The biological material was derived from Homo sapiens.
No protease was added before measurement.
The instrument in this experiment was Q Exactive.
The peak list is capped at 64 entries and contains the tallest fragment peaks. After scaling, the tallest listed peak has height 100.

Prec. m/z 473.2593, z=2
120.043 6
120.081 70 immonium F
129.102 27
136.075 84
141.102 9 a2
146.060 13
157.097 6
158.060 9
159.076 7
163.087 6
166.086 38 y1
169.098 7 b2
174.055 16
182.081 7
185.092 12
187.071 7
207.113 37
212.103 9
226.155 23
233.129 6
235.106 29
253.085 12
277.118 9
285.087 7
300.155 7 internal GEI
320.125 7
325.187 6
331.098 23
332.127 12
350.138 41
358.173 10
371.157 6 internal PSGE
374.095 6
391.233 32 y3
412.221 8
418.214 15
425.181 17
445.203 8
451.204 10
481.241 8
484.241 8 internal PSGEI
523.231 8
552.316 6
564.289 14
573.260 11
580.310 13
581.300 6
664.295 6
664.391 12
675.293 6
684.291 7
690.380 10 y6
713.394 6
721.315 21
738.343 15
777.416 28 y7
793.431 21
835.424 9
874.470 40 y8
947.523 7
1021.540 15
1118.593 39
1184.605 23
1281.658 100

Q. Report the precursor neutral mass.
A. Result 944.504 Da; calc: (m/z − 1.00728) × 2.

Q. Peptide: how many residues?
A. Number of residues: 9.

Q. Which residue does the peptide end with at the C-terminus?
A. Residue: phenylalanine (F).

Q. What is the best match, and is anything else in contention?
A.
- APSGEIPKF, probability 99%

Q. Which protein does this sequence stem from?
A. UDP-glucose 6-dehydrogenase (UGDH, O60701), residues 474 to 482.

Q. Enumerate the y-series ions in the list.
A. y1, y3, y6, y7 and y8.